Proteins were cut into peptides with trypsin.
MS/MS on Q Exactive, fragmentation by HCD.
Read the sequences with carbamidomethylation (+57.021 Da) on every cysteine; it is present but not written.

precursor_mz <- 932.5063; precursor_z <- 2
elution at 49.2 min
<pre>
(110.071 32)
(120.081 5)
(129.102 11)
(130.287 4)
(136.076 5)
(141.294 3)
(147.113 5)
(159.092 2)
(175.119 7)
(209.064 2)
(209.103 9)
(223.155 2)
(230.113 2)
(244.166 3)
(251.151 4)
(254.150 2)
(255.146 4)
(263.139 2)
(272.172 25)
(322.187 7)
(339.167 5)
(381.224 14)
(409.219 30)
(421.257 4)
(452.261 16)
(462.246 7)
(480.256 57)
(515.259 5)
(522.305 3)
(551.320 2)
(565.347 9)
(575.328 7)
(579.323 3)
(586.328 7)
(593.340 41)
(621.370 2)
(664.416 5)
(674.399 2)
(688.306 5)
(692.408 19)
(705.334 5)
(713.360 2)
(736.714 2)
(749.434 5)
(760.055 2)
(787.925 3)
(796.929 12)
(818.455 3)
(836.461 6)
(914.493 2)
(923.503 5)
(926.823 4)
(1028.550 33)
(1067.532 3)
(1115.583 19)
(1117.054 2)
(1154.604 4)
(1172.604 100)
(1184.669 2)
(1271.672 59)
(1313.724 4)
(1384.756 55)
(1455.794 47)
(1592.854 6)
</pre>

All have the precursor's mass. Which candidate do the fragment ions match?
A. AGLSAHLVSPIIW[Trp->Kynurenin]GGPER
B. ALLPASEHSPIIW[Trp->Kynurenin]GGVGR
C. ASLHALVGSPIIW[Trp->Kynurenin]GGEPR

The answer is C. How many b and y ions does each candidate match? 7 for A, 1 for B and 18 for C.

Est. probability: 0.90
Fragment annotation: 1172.604 (y11), 1271.672 (y12), 480.256 (b5), 1384.756 (y13), 1455.794 (y14), 593.340 (b6), 1028.550 (y9), 110.071 (Imm-H), 409.219 (b4), 272.172 (y2), 692.408 (b7), 1115.583 (y10), 452.261 (a5), 381.224 (a4), 796.929 (b16++), 565.347 (a6), 209.103 (internal-HA), 175.119 (y1), 462.246 (b5-H2O), 575.328 (b6-H2O), 322.187 (internal-LHA), 836.461 (b9), 1592.854 (b16), 923.503 (parent-H2O++), 705.334 (y6), 515.259 (y5), 749.434 (b8), 664.416 (a7), 688.306 (y6-NH3), 251.151 (internal-LH), 421.257 (internal-HALV), 255.146 (y2-NH3), 1154.604 (y11-H2O), 818.455 (b9-H2O), 244.166 (a3), 787.925 (b16-H2O++), 674.399 (b7-H2O), 159.092 (Imm-W), 254.150 (b3-H2O), 223.155 (internal-LH-CO)